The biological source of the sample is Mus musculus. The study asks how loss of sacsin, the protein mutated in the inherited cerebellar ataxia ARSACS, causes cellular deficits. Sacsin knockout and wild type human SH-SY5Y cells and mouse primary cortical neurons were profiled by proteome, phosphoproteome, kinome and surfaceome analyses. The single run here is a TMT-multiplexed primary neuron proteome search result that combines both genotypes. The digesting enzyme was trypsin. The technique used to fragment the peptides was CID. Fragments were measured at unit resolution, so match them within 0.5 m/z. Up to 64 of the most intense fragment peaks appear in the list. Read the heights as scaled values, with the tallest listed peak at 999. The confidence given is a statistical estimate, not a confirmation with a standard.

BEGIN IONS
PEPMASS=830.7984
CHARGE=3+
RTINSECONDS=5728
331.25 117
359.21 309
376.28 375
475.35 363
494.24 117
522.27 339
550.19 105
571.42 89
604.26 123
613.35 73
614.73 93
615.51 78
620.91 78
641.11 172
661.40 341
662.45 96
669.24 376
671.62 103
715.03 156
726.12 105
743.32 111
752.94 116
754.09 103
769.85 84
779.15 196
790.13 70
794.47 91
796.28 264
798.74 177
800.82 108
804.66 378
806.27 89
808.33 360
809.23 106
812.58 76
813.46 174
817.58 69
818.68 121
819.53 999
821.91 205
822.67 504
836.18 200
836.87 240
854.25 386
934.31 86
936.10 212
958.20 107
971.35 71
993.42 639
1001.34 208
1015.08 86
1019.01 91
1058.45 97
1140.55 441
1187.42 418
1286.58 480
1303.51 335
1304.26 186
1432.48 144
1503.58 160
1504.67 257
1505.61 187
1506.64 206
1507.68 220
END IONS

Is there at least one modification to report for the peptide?
Yes, modified as follows: a TMT 6/10/11-plex tag on the N-terminus and a TMT 6/10/11-plex tag on K19.

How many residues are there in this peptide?
The peptide is 19 residues long.

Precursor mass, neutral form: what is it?
First m/z − 1.00728, then × 3: 2489.373 Da.

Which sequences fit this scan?
(+229.16)-RLTDLEIASLSQDPTASSK(+229.16) - 0.99

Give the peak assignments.
376.28 [y1]; 550.19 [y3]; 571.42 [b8^2]; 604.26 [y4-NH3]; 614.73 [b9^2]; 671.62 [b10^2]; 715.03 [b11^2]; 779.15 [b12^2]; 819.53 [y6]; 836.87 [b13^2]; 934.31 [y7]; 971.35 [b16^2]; 1058.45 [b18^2]

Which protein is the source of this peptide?
Ectopic P granules protein 5 homolog (Epg5, Q80TA9), residues 1930 to 1948.

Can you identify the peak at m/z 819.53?
m/z 819.53 is labelled y6, which refers to the last 6 residues (PTASSK), charge 1+.